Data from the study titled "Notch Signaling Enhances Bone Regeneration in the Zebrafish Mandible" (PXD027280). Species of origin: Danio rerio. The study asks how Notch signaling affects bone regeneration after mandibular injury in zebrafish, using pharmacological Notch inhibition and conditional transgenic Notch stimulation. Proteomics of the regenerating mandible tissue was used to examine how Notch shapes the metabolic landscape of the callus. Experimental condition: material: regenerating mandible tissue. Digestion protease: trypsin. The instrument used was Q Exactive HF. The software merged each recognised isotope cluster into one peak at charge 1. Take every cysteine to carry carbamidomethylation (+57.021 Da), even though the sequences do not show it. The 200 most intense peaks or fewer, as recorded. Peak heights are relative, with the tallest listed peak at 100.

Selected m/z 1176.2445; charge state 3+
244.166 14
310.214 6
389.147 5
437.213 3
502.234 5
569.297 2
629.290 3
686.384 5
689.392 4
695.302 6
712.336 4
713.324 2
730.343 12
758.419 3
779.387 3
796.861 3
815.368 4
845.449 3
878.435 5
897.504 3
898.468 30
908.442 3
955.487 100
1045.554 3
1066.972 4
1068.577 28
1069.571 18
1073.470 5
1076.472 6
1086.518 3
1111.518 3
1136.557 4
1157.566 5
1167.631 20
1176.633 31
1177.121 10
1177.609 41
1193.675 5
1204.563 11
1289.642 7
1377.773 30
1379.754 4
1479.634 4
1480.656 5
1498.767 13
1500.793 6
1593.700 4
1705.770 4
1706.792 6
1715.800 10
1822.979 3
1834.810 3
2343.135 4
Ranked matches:
1. EEAVHTFNYLCDLIESNNPIVLGPDNTNLPK 90%
Mods: only the fixed ones
Error: +0.9 ppm
Cleavages seen: 12 of 30
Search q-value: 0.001
Observed mass: 3525.712 Da
Order taken from the database: E1-L10, C11-D12, S16-N18, P19-I20, P24-D25, N26-L29, P30-K31
Assignments: y9 (955.487); y8 (898.468); y13 (1377.773); y10 (1068.577); y11 (1167.631); y2 (244.166); b10 (1204.563); PIV internal (310.214); LCD internal (389.147); LCDL internal (502.234); y6 (686.384); b9-H2O (1073.470); b14 (1705.770); y13++ (689.392); b12 (1479.634); b18-NH3++ (1066.972); b15 (1834.810); b13++ (796.861); EAVH internal (437.213)